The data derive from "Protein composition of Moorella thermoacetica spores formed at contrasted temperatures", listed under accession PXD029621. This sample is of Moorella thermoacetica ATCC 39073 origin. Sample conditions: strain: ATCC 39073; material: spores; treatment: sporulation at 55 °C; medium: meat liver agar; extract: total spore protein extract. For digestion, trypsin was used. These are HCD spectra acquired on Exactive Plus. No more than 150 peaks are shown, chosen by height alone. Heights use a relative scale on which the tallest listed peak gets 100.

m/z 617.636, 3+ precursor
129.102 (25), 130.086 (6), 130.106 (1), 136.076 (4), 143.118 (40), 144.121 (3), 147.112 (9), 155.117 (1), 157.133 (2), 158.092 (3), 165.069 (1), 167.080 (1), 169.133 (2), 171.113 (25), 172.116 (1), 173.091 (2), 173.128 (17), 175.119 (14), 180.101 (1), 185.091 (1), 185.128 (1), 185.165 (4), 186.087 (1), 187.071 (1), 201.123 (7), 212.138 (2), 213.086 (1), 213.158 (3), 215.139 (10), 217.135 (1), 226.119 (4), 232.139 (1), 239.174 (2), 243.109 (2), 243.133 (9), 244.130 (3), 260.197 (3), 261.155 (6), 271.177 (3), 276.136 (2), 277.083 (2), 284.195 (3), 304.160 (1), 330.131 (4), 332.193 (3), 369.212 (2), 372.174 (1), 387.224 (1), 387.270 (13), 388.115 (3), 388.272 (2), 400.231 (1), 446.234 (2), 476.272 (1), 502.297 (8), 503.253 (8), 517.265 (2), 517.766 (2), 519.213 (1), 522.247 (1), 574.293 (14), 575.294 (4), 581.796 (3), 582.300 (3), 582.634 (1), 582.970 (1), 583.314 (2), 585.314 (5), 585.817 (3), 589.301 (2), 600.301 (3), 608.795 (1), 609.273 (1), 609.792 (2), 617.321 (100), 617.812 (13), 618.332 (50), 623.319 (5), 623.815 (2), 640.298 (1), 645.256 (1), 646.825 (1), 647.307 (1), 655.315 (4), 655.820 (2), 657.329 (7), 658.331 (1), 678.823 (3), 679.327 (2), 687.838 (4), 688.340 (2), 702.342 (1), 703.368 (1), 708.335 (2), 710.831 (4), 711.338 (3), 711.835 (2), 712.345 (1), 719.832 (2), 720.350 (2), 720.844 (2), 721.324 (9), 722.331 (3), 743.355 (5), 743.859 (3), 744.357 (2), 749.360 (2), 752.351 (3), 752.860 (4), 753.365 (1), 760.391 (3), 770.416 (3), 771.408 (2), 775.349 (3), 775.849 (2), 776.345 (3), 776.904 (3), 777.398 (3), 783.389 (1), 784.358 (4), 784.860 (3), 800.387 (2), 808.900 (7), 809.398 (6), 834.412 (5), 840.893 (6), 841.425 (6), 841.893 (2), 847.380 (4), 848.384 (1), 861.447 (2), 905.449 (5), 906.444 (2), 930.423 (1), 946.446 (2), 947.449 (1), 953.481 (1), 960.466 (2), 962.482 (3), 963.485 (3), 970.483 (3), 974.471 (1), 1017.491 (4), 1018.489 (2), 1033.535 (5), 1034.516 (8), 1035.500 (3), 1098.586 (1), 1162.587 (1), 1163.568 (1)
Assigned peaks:
147.112 y1 +K
261.155 y2 +N
332.193 y3 +A
446.234 y4 +N
503.253 y5 +G
574.293 y6 +A
721.324 y7 +M(+15.99)
834.412 y8 +L
905.449 y9 +A
1162.587 y11 +KE
581.796 y11++
655.315 y12++ +M(+15.99)
719.832 y13++ +E
784.358 y14++ +E
840.893 y15++ +L
171.113 b2 +AV
284.195 b3 +L
946.446 b8
1017.491 b9 +A
129.102 y1-H2O
130.086 y1-NH3
244.130 y2-NH3
657.329 y7-CH4SO
770.416 y8-CH4SO
1098.586 y11-CH4SO
623.319 y12-CH4SO++
687.838 y13-CH4SO++
710.831 y13-H2O++
775.349 y14-H2O++
808.900 y15-CH4SO++
800.387 b7-NH3
143.118 a2
243.109 internal-AGN
372.174 internal-LEE
519.213 internal-LEEM(+15.99)
130.106 y1-H2O isotope
144.121 a2 isotope
172.116 b2 isotope
575.294 y6 isotope
582.300 y11++ isotope
623.815 y12-CH4SO++ isotope
655.820 y12++ isotope
658.331 y7-CH4SO isotope
688.340 y13-CH4SO++ isotope
711.338 y13-H2O++ isotope
711.835 y13-H2O++ 2nd isotope
722.331 y7 isotope
775.849 y14-H2O++ isotope
784.860 y14++ isotope
809.398 y15-CH4SO++ isotope
906.444 y9 isotope
947.449 b8 isotope
1018.489 b9 isotope
ID: AVLEEM(+15.99)KEALM(+15.99)AGNANK (secure)
Theoretical neutral mass: 1849.8914 Da
Matched intensity: 39%
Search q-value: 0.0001
Neutral mass: 1849.886 Da